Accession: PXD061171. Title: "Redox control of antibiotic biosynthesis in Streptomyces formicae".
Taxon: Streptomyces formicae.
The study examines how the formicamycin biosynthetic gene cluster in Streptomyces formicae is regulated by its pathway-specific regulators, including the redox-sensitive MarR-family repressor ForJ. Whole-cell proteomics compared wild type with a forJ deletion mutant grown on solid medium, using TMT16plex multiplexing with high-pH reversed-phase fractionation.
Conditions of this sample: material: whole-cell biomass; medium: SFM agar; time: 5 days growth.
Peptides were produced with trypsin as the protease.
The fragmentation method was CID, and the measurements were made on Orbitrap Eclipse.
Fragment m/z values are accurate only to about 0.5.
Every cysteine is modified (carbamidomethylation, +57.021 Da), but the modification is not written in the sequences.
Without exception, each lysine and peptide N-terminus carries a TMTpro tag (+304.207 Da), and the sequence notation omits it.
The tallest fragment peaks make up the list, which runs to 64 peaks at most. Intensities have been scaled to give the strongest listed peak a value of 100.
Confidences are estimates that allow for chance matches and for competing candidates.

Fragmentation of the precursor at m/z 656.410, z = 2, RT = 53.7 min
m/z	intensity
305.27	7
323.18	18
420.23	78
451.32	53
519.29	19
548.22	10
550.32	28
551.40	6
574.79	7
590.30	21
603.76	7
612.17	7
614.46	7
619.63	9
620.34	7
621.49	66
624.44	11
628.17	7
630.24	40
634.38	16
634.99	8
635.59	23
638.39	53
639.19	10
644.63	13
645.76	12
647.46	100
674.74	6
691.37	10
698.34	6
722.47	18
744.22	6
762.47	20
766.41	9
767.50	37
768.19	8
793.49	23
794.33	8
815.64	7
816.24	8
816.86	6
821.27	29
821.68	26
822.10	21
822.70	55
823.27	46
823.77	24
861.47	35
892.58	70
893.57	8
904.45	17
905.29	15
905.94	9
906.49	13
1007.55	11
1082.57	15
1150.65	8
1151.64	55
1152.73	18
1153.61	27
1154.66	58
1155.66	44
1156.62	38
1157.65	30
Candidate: DVATAVK
ID confidence: 0.99
Competing matches: nothing close
Formula: C46[13C]14H104N10[15N]4O17
Explained intensity: 38%
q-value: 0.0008
From protein: Small ribosomal subunit protein bS18 (rpsR, A0A291QC60)
Position in protein: 57-63
Precursor neutral mass: 1310.805 Da
Order not fixed by the main ion series: none
Assigned peaks:
  420.23 b_1
  451.32 y_1
  519.29 b_2
  550.32 y_2
  551.40 y_2 M+1
  590.30 b_3
  621.49 y_3
  647.46 precursor-H2O++
  691.37 b_4
  722.47 y_4
  762.47 b_5
  793.49 y_5
  794.33 y_5 M+1
  861.47 b_6
  892.58 y_6
  893.57 y_6 M+1